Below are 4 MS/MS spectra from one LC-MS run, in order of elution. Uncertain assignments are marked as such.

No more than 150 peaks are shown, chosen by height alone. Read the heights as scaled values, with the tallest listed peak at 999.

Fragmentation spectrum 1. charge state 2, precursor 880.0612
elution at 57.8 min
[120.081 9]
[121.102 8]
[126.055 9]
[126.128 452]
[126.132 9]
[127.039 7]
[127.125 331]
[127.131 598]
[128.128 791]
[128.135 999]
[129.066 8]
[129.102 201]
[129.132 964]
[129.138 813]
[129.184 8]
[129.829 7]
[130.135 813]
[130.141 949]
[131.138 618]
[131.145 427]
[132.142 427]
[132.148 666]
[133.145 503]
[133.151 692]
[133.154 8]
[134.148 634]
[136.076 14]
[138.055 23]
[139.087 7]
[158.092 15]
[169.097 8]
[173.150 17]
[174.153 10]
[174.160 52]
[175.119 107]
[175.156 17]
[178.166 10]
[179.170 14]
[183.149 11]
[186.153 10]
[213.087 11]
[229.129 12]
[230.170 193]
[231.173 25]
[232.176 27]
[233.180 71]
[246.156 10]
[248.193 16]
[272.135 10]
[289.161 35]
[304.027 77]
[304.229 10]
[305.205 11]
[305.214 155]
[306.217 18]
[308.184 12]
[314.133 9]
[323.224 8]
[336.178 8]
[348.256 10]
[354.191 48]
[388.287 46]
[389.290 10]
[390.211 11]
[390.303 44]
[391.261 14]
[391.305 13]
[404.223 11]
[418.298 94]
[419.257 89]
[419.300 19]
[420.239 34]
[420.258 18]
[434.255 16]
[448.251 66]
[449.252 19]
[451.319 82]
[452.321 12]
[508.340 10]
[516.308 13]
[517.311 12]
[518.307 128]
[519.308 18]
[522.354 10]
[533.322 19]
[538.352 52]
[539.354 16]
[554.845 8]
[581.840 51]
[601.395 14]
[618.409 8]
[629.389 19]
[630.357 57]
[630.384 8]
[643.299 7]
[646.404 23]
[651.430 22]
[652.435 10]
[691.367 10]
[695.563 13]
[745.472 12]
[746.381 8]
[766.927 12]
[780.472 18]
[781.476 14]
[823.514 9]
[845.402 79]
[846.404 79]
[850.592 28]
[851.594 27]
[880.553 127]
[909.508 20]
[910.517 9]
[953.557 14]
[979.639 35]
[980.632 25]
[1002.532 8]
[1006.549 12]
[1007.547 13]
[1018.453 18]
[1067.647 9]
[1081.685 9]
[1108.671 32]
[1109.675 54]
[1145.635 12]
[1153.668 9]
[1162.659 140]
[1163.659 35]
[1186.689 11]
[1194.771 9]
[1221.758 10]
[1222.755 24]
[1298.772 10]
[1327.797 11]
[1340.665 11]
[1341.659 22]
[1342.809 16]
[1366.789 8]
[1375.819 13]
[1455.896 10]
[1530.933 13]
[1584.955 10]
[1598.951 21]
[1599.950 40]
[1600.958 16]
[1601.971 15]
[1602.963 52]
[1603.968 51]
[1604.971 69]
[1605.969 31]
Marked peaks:
y1: 451.319
y2: 538.352
y3: 651.430
y4: 780.472
y5: 909.508
b1: 418.298
b2: 850.592
b3: 979.639
b4: 1108.671
b4++: 554.845
b5: 1221.758
b6-NH3++: 646.404
a1: 390.303
tag ion: 305.214
reporter ion: 126.128
reporter ion: 126.132
reporter ion: 127.125
reporter ion: 127.131
reporter ion: 128.128
reporter ion: 128.135
reporter ion: 129.132
reporter ion: 129.138
reporter ion: 130.135
reporter ion: 130.141
reporter ion: 131.138
reporter ion: 131.145
reporter ion: 132.142
reporter ion: 132.148
reporter ion: 133.145
reporter ion: 133.151
reporter ion: 133.154
reporter ion: 134.148
tag ion 13C: 306.217
a1 13C: 391.305
b1 13C: 419.300
y1 13C: 452.321
y2 13C: 539.354
y3 13C: 652.435
y4 13C: 781.476
b2 13C: 851.594
y5 13C: 910.517
Candidate: [+304.2071]-LK[+304.2071]EEISK[+304.2071] (70%) / other (30%)
Neutral mass: 1758.108 Da

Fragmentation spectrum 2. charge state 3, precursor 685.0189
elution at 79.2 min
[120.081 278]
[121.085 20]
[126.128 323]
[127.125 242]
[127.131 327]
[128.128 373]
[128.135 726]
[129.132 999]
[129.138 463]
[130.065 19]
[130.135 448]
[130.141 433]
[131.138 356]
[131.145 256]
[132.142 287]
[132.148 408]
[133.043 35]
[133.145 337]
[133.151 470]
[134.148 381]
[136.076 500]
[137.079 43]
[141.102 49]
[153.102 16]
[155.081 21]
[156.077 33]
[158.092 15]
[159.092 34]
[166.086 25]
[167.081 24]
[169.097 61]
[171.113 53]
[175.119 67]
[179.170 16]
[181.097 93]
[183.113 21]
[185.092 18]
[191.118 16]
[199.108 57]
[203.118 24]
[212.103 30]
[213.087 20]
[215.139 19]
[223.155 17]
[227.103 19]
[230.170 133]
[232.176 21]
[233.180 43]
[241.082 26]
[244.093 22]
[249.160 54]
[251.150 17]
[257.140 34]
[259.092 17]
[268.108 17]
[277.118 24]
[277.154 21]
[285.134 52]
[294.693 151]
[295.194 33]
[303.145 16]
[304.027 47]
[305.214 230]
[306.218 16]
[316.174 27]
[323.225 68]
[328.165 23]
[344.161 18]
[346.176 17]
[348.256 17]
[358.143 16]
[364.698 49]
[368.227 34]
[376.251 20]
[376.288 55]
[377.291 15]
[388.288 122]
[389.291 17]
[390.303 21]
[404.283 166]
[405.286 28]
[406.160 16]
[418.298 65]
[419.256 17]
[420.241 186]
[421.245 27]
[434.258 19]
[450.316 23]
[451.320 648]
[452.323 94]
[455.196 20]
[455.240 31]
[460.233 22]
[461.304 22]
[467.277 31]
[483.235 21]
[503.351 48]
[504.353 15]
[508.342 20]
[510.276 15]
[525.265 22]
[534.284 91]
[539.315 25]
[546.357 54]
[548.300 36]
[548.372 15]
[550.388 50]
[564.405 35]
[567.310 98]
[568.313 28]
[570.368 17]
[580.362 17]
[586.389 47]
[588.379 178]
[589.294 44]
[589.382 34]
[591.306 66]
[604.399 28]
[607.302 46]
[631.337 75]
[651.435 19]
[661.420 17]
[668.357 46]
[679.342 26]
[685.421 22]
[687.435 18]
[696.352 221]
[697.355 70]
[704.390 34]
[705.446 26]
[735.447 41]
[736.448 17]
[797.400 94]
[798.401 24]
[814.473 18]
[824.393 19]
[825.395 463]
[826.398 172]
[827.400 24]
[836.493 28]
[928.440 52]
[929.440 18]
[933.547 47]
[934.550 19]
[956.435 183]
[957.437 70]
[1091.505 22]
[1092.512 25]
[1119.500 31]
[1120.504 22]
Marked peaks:
y1: 451.320
y2: 588.379
y2++: 294.693
y3: 735.447
y3++: 368.227
y4: 836.493
y5: 933.547
y5++: 467.277
b1: 420.241
b2: 567.310
b3: 696.352
b4: 825.395
b5: 956.435
b6: 1119.500
y2-H2O: 570.368
a2: 539.315
a3: 668.357
a4: 797.400
a5: 928.440
a6: 1091.505
PT-CO internal: 171.113
PT-H2O internal: 181.097
PT internal: 199.108
EE-H2O internal: 241.082
FH-CO internal: 257.140
EE internal: 259.092
FE internal: 277.118
FH internal: 285.134
PTF-H2O internal: 328.165
PTF internal: 346.176
FEE internal: 406.160
PTFH internal: 483.235
imm. F: 120.081
imm. Y: 136.076
tag ion: 305.214
reporter ion: 126.128
reporter ion: 127.125
reporter ion: 127.131
reporter ion: 128.128
reporter ion: 128.135
reporter ion: 129.132
reporter ion: 129.138
reporter ion: 130.135
reporter ion: 130.141
reporter ion: 131.138
reporter ion: 131.145
reporter ion: 132.142
reporter ion: 132.148
reporter ion: 133.145
reporter ion: 133.151
reporter ion: 134.148
imm. F 13C: 121.085
imm. Y 13C: 137.079
y2++ 13C: 295.194
tag ion 13C: 306.218
b1 13C: 421.245
y1 13C: 452.323
b2 13C: 568.313
y2 13C: 589.382
b3 13C: 697.355
y3 13C: 736.448
a4 13C: 798.401
b4 13C: 826.398
b4 13C2: 827.400
a5 13C: 929.440
y5 13C: 934.550
b5 13C: 957.437
a6 13C: 1092.512
b6 13C: 1120.504
Candidate: [+304.2071]-DFEEMYPTFHK[+304.2071] isolated at M+1 (99%)
Modifications: a TMTpro tag on the N-terminus and a TMTpro tag on K11; Neutral mass: 2052.035 Da (M+1 peak)

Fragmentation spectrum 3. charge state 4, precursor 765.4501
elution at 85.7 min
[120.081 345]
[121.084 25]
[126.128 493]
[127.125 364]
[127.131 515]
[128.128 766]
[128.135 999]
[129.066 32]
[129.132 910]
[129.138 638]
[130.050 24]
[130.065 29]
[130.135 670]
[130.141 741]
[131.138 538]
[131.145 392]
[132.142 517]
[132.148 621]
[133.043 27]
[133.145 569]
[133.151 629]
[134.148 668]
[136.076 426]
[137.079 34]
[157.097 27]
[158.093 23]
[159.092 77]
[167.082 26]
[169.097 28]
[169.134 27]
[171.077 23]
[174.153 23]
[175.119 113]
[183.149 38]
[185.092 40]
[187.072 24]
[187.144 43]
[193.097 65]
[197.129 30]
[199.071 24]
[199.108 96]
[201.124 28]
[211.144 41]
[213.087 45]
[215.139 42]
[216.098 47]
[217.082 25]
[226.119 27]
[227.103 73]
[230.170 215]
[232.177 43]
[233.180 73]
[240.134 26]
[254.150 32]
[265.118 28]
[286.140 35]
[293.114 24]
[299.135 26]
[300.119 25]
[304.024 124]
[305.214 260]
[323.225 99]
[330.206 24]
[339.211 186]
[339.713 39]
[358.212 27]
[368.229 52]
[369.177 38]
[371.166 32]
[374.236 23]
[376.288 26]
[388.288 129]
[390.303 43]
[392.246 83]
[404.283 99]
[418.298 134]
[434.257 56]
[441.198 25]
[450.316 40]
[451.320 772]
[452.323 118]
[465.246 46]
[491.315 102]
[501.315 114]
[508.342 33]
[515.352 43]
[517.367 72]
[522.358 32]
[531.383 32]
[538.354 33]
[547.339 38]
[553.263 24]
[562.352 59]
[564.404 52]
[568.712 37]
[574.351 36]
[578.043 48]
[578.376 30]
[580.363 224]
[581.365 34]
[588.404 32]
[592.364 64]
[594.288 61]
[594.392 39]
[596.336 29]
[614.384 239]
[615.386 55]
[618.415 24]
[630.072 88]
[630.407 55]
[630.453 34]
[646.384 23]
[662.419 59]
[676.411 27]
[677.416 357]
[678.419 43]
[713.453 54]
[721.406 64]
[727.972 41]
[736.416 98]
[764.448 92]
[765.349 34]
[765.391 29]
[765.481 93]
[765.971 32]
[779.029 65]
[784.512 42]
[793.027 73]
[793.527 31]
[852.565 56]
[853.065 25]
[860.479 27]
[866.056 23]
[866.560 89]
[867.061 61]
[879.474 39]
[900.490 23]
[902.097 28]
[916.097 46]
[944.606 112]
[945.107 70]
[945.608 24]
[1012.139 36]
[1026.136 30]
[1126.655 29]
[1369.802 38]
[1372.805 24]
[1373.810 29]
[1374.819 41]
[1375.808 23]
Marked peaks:
y1: 451.320
y2: 580.363
y3: 677.416
y3++: 339.211
y5: 879.474
b1: 418.298
b9++: 793.027
b10++: 866.560
b10+++: 578.043
b11++: 916.097
b12++: 944.606
b12+++: 630.072
b13++: 1026.136
y2-H2O: 562.352
y3-H2O++: 330.206
b5-NH3++: 594.392
b8-NH3++: 727.972
b9-NH3++: 784.512
a1: 390.303
VG internal: 157.097
SP-H2O internal: 167.082
PL-CO internal: 183.149
SP internal: 185.092
PT internal: 199.108
PL internal: 211.144
PE internal: 227.103
YE-CO internal: 265.118
YE internal: 293.114
N[+0.9840]SP internal: 300.119
imm. F: 120.081
imm. Y: 136.076
tag ion: 305.214
reporter ion: 126.128
reporter ion: 127.125
reporter ion: 127.131
reporter ion: 128.128
reporter ion: 128.135
reporter ion: 129.132
reporter ion: 129.138
reporter ion: 130.135
reporter ion: 130.141
reporter ion: 131.138
reporter ion: 131.145
reporter ion: 132.142
reporter ion: 132.148
reporter ion: 133.145
reporter ion: 133.151
reporter ion: 134.148
imm. F 13C: 121.084
imm. Y 13C: 137.079
y3++ 13C: 339.713
y1 13C: 452.323
b10+++ 13C: 578.376
y2 13C: 581.365
b12+++ 13C: 630.407
y3 13C: 678.419
b9++ 13C: 793.527
b10++ 13C: 867.061
b12++ 13C: 945.107
b12++ 13C2: 945.608
Candidate: [+304.2071]-IK[+304.2071]PTRPLGLFVGYEN[+0.9840]SPEK[+304.2071] (90%)
Modifications: a TMTpro tag on the N-terminus, a TMTpro tag on K2, deamidation on N15 and a TMTpro tag on K19; Neutral mass: 3057.771 Da

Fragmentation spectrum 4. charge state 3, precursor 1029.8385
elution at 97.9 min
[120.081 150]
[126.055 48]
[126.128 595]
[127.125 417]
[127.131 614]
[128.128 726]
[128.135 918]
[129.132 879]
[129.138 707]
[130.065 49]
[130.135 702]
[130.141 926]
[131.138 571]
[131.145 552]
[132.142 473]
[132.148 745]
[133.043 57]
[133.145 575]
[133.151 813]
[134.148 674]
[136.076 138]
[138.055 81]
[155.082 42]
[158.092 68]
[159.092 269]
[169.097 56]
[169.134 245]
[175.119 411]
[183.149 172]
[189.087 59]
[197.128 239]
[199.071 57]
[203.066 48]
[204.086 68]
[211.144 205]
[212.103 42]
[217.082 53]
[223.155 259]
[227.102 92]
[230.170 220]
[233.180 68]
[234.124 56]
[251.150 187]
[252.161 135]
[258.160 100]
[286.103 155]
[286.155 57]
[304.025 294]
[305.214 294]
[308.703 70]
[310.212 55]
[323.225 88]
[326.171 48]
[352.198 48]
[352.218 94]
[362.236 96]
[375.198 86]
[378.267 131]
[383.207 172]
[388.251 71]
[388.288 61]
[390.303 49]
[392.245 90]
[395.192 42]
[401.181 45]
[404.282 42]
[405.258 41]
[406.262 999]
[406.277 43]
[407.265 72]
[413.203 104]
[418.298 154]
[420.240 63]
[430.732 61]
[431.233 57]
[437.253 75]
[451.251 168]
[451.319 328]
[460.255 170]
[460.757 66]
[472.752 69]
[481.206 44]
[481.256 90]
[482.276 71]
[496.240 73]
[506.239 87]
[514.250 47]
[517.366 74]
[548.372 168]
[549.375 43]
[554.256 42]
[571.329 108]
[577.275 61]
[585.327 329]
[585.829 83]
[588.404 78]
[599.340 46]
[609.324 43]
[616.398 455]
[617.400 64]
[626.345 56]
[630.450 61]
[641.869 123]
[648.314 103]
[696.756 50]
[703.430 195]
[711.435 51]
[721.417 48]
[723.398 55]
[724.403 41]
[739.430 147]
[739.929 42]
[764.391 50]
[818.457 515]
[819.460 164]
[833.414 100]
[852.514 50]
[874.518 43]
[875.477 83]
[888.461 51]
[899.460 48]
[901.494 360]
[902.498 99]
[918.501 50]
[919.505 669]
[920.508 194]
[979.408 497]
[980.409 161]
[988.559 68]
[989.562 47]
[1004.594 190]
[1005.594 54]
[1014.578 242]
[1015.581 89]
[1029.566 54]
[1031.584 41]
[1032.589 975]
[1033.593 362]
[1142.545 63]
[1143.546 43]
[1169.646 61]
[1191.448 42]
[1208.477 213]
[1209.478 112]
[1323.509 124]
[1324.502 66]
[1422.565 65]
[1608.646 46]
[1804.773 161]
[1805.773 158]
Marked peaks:
y1: 175.119
y3: 375.198
y4: 506.239
y5: 577.275
y6: 648.314
y9: 979.408
y11: 1208.477
y12: 1323.509
y13: 1422.565
y14: 1608.646
y16: 1804.773
b1: 406.262
b3: 616.398
b4: 703.430
b5: 818.457
b6: 919.505
b7: 1032.589
b8: 1169.646
b8++: 585.327
b9++: 641.869
y1-NH3: 158.092
y9-H2O++: 481.206
y11-NH3: 1191.448
b6-H2O: 901.494
b7-H2O: 1014.578
a1: 378.267
a3: 588.404
a7: 1004.594
PV-CO internal: 169.134
PL-CO internal: 183.149
DT-CO internal: 189.087
PV internal: 197.128
DT-H2O internal: 199.071
SD internal: 203.066
PL internal: 211.144
DT internal: 217.082
LH-CO internal: 223.155
LH internal: 251.150
VW-CO internal: 258.160
VW internal: 286.155
LPV internal: 310.212
TLH internal: 352.198
PVW internal: 383.207
WVD internal: 401.181
PLSD internal: 413.203
PVWV internal: 482.276
PLSDT internal: 514.250
imm. C(cam): 133.043
imm. W: 159.092
tag ion: 305.214
reporter ion: 126.128
reporter ion: 127.125
reporter ion: 127.131
reporter ion: 128.128
reporter ion: 128.135
reporter ion: 129.132
reporter ion: 129.138
reporter ion: 130.135
reporter ion: 130.141
reporter ion: 131.138
reporter ion: 131.145
reporter ion: 132.142
reporter ion: 132.148
reporter ion: 133.145
reporter ion: 133.151
reporter ion: 134.148
b1 13C: 407.265
b8++ 13C: 585.829
b3 13C: 617.400
b5 13C: 819.460
b6-H2O 13C: 902.498
b6 13C: 920.508
y9 13C: 980.409
a7 13C: 1005.594
b7-H2O 13C: 1015.581
b7 13C: 1033.593
y11 13C: 1209.478
y12 13C: 1324.502
y16 13C: 1805.773
Candidate: [+304.2071]-TPLSDTLHLPVWVDNDGNC[+57.0215]AAMAER isolated at M+1 (99%)
Modifications: a TMTpro tag on the N-terminus and carbamidomethylation on C19; Neutral mass: 3086.494 Da (M+1 peak)

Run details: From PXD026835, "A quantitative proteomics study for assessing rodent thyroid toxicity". The material is from Rattus norvegicus. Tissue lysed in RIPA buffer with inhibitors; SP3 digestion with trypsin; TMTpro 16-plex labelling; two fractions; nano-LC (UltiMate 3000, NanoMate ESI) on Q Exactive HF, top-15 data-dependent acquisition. Experimental condition: strain: Wistar (RjHan:WI), male; material: liver; fraction: 2. Digestion: trypsin. Fragmentation: HCD; instrument: Q Exactive HF.